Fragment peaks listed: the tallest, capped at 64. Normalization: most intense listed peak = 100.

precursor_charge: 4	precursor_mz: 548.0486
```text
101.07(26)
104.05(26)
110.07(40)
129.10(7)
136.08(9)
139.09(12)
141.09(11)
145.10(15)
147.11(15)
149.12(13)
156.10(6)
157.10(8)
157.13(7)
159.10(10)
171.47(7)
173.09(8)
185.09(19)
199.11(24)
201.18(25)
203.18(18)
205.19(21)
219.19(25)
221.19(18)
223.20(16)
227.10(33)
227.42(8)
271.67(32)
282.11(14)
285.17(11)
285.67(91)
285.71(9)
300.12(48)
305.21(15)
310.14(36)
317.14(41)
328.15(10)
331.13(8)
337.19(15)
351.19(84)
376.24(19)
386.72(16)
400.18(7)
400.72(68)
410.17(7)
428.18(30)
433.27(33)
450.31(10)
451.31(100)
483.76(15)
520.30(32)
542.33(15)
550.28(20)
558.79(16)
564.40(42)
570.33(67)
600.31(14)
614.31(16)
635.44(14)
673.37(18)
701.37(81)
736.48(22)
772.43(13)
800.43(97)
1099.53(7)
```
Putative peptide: [+304.2054]-AGHMVPSDQPETALK[+304.2054]
Confidence: 99%
Modified residues: an iTRAQ 8-plex tag on the N-terminus and an iTRAQ 8-plex tag on K15
Formula: C81[13C]14H157N25[15N]2O29S
Error: -5.4 ppm
Intensity explained: 71%
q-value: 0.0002
Peak annotations: 101.07 [Imm-Q] | 104.05 [Imm-M] | 110.07 [Imm-H] | 157.10 [internal-PS-CO] | 173.09 [internal-TA] | 185.09 [internal-PS] | 199.11 [internal-PE-CO] | 227.10 [internal-PE] | 285.67 [b3++] | 300.12 [internal-PSD] | 305.21 [whole tag] | 310.14 [internal-PET-H2O] | 328.15 [internal-PET] | 351.19 [b4++] | 376.24 [b1] | 400.72 [b5++] | 428.18 [internal-PSDQ] | 433.27 [b2] | 451.31 [y1] | 483.76 [b7-H2O++] | 542.33 [a3] | 550.28 [b8++] | 564.40 [y2] | 570.33 [b3] | 614.31 [b9++] | 635.44 [y3] | 673.37 [a4] | 701.37 [b4] | 736.48 [y4] | 772.43 [a5] | 800.43 [b5] | 1099.53 [b8]

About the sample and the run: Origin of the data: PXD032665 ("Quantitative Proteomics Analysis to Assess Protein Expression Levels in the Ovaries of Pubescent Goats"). Sampled organism(s): Capra hircus. The sample: strain: Anhui white goat; material: ovary; itraq mix: prepubertal and pubertal ovaries. The enzyme used for digestion was trypsin. The mass spectrometer used for acquisition was Q Exactive HF.